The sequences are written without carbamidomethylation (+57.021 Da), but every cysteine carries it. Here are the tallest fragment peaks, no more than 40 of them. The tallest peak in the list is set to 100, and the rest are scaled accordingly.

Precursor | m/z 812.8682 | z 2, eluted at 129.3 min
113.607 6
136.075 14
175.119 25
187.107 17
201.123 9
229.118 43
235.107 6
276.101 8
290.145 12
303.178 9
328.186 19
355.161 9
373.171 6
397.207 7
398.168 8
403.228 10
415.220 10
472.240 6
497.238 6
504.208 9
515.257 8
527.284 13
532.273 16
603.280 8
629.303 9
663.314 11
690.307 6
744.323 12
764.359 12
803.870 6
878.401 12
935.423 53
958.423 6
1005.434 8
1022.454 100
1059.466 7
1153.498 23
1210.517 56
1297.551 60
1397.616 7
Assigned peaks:
175.119 y1
290.145 y2
403.228 y3
532.273 y4
663.314 y5
764.359 y6
878.401 y7
935.423 y8
1022.454 y9
1153.498 y10
1210.517 y11
1297.551 y12
229.118 b2
328.186 b3
415.220 b4
472.240 b5
603.280 b6
690.307 b7
1005.434 y9-NH3
397.207 b4-H2O
201.123 a2
803.870 precursor-H2O++
187.107 int(VS)
276.101 int(SGM)
Suggested sequence: LDVSGMSGNTMEIDR [99%]
Calculated mass: 1623.7233 Da; Matched intensity: 80%; Cleavages seen: 13 of 14
Probable co-eluting peptide: AYYVLNPNDEQATDVDNPDQR [z=3] - b2 235.107, y2 303.178, b3 398.168, b4 497.238, y4 515.257, y5 629.303, y6 744.323, y8 958.423, y9 1059.466

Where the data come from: Sample details: organism: Synechococcus; treatment: cyanophage infection. Digestion: trypsin. The peptide ions were fragmented by HCD; the mass spectrometer was Q Exactive.